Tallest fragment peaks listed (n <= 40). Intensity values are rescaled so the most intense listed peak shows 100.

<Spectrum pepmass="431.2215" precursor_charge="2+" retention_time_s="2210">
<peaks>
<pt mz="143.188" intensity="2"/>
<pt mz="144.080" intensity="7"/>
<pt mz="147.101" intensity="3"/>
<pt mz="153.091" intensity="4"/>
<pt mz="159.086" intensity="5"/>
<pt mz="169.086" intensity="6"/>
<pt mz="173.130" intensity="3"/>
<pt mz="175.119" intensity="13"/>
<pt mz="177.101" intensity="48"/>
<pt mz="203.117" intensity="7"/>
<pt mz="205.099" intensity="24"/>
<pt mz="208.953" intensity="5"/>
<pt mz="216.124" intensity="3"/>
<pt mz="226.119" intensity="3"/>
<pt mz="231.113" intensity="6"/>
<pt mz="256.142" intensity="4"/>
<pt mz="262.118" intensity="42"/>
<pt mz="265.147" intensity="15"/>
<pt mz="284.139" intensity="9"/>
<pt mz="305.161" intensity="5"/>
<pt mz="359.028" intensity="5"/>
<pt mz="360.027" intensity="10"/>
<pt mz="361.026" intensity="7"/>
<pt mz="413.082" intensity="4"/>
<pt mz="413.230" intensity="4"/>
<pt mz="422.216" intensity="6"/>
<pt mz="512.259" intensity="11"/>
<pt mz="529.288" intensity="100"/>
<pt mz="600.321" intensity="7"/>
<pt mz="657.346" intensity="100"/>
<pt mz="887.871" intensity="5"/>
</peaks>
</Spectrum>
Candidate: GFGAPWAR [confident]
PTMs: none | Calculated mass: 860.4293 Da | Mass error: -1.0 ppm | Intensity explained: 81% | Cleavages seen: 4 of 7 | Measured neutral mass: 860.428 Da
Peak annotations: 175.119 y1, 177.101 a2, 205.099 b2, 226.119 internal-GAP, 256.142 internal-PW-CO, 262.118 b3, 265.147 y4++, 284.139 internal-PW, 422.216 parent-H2O++, 512.259 y4-NH3, 529.288 y4, 600.321 y5, 657.346 y6

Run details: The sample was obtained from Arabidopsis thaliana. The enzyme used for digestion was trypsin.